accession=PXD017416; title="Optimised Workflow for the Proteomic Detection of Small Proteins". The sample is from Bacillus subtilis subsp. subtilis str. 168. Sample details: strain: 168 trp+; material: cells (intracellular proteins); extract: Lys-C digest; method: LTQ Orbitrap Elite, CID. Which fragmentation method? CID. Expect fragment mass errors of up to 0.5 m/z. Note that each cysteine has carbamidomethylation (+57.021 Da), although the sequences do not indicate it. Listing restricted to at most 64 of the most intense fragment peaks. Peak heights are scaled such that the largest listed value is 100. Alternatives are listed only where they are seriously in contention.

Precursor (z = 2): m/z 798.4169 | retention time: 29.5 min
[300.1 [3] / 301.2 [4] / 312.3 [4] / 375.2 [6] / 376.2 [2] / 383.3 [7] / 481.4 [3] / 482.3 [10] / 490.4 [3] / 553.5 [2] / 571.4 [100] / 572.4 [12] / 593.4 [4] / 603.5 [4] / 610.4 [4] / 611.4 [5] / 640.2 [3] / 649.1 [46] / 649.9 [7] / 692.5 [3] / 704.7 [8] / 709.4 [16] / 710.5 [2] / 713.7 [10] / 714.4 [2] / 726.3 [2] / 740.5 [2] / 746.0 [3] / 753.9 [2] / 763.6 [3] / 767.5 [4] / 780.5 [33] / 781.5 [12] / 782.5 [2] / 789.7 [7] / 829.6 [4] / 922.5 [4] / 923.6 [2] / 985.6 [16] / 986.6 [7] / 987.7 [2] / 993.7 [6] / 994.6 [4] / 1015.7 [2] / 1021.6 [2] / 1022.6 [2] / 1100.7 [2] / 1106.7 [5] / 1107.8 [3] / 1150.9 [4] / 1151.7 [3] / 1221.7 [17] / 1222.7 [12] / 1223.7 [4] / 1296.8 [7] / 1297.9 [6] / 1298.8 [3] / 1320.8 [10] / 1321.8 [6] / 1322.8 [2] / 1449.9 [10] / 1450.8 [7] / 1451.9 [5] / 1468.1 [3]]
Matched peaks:
| m/z | ion |
|---|---|
| 375.2 | y3 |
| 490.4 | y4 |
| 603.5 | y5 |
| 829.6 | y7 |
| 985.6 | y8 |
| 1100.7 | y9 |
| 1296.8 | y11 |
| 649.1 | y11²⁺ |
| 713.7 | y12²⁺ |
| 300.1 | b3 |
| 611.4 | b6 |
| 767.5 | b7 |
| 993.7 | b9 |
| 1106.7 | b10 |
| 1221.7 | b11 |
| 1320.8 | b12 |
| 1449.9 | b13 |
| 593.4 | b6-H2O |
| 789.7 | prec-H2O²⁺ |
| 376.2 | y3 isotope |
| 986.6 | y8 isotope |
| 994.6 | b9 isotope |
| 1107.8 | b10 isotope |
| 1222.7 | b11 isotope |
| 1297.9 | y11 isotope |
| 1321.8 | b12 isotope |
| 1450.8 | b13 isotope |
Sequence: GIEPVDRPEIDVEK
Probability: 99%
Elemental formula: C69H114N18O25 | Calculated mass: 1594.8203 Da | Share of listed intensity explained: 44% | Measured neutral mass: 1594.819 Da | Order not fixed by the main ion series: G1-I2, P4-V5, P8-E9